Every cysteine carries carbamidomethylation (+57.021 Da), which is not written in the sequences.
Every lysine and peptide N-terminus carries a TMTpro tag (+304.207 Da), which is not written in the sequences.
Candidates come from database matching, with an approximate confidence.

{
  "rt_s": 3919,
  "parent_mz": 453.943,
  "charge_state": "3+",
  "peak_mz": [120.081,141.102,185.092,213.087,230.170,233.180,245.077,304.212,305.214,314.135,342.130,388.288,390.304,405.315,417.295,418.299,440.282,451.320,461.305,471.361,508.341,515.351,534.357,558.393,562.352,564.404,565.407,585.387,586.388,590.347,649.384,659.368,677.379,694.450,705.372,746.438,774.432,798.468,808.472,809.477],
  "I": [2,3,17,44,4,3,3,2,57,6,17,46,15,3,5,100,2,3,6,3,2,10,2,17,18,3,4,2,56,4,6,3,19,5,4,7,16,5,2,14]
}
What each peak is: 451.320 [y1 +K], 562.352 [y2 +E[Dehydrated]], 677.379 [y3 +D], 774.432 [y4 +P], 418.299 [b1 +L], 515.351 [b2 +P], 586.388 [b3 +A], 798.468 [b5 +PD], 659.368 [y3-H2O], 390.304 [a1], 558.393 [a3], 185.092 [internal PD-CO], 213.087 [internal PD], 305.214 [whole tag]
Peptide call: LPAPDE[Dehydrated]K (good)
PTMs: dehydration on E6
Formula: C50[13C]14H104N10[15N]4O17
Theoretical neutral mass: 1358.8055 Da
Bonds covered: 6 of 6
Order not fixed by the main ion series: none

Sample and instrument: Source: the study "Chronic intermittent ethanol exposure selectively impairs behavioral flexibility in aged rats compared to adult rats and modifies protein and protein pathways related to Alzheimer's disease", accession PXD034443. Taxon: Rattus norvegicus. Experimental condition: material: hippocampus; time: aged (70 weeks old at start); tmt mix: ethanol gavage and water gavage rats; fraction: 3. Digestion protease: trypsin. The spectra were recorded on Q Exactive HF.